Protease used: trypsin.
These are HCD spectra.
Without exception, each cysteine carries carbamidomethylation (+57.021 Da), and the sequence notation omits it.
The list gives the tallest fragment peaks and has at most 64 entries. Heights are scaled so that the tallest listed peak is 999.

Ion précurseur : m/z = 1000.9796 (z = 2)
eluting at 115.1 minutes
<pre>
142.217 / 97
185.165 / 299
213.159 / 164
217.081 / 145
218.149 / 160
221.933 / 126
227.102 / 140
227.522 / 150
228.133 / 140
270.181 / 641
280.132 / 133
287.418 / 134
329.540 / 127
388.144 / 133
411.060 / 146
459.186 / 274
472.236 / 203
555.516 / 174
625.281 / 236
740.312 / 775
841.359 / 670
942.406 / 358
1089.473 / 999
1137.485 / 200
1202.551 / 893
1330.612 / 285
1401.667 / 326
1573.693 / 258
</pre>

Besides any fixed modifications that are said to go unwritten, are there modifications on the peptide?
Yes - deamidation on N15.

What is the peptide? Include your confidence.
VLGASGDAGAIFTTN(deam)DEYAK - almost certain, 98%

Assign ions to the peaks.
- a2, 185.165
- b2, 213.159
- int. TN(deam), 217.081
- y2, 218.149
- b3, 270.181
- y5, 625.281
- y6, 740.312
- y7, 841.359
- y8, 942.406
- y9, 1089.473
- y10, 1202.551
- y12, 1330.612
- y13, 1401.667
- y15, 1573.693

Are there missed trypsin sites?
Missed sites: 0.

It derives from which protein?
Pyridoxal phosphate-dependent aminotransferase (B9G79_07925, A0A1Z3N7P2, Bdellovibrio bacteriovorus), residues 192 to 211.

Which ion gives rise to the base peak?
mz=1089.473; ion=y9; description=the last 9 residues (FTTNDEYAK), charge 1+